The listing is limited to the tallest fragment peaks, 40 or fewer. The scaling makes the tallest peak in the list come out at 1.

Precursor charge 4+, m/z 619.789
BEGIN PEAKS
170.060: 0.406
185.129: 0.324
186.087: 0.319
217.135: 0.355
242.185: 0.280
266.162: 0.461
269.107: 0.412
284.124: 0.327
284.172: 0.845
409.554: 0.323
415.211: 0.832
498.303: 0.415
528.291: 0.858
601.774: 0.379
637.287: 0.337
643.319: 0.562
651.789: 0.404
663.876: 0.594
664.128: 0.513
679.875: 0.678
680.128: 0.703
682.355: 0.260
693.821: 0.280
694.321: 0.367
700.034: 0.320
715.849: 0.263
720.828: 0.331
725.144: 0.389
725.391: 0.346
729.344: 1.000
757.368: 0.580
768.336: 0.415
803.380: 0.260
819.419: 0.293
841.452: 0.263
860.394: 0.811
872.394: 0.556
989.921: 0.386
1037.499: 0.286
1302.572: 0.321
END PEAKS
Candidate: ALKGQYNFDHPDAFDNDLMHK (confidence 99%)
Modified residues: none | Cleavages seen: 12 of 20 | Protein match: Uridine-cytidine kinase 1 (Uck1, P52623) | Position in protein: 79-99 | Measured neutral mass: 2475.127 Da | Residues the ladder does not order: A1-L2, K3-Q5, Y6-D9, P11-D12, H20-K21
Annotation:
BEGIN PEAKS
170.060: 0.406 "unassigned"
185.129: 0.324 "b2"
186.087: 0.319 "int GQ"
217.135: 0.355 "unassigned"
242.185: 0.280 "int LK"
266.162: 0.461 "y2-H2O"
269.107: 0.412 "int MH"
284.124: 0.327 "int PDA"
284.172: 0.845 "y2"
409.554: 0.323 "unassigned"
415.211: 0.832 "y3"
498.303: 0.415 "b5"
528.291: 0.858 "y4"
601.774: 0.379 "unassigned"
637.287: 0.337 "unassigned"
643.319: 0.562 "y5"
651.789: 0.404 "y11(2+)"
663.876: 0.594 "unassigned"
664.128: 0.513 "unassigned"
679.875: 0.678 "unassigned"
680.128: 0.703 "unassigned"
682.355: 0.260 "unassigned"
693.821: 0.280 "b12(2+)"
694.321: 0.367 "b12(2+) M+1"
700.034: 0.320 "unassigned"
715.849: 0.263 "unassigned"
720.828: 0.331 "b13-NH3(2+)"
725.144: 0.389 "unassigned"
725.391: 0.346 "unassigned"
729.344: 1.000 "b13(2+)"
757.368: 0.580 "y6"
768.336: 0.415 "unassigned"
803.380: 0.260 "unassigned"
819.419: 0.293 "unassigned"
841.452: 0.263 "unassigned"
860.394: 0.811 "b15(2+)"
872.394: 0.556 "y7"
989.921: 0.386 "y16(2+)"
1037.499: 0.286 "b9"
1302.572: 0.321 "y11"
END PEAKS

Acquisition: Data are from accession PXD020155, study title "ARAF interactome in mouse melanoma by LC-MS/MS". organism=Mus musculus. Recorded for this sample: strain: NRAS-mutated mouse melanoma cells; material: cultured melanoma cells; medium: HAM F-12 with 10% fetal bovine serum; extract: anti-ARAF immunoprecipitation, on-bead tryptic digest. The enzyme used for digestion was trypsin. Instrument = Q Exactive HF-X; fragmentation = HCD.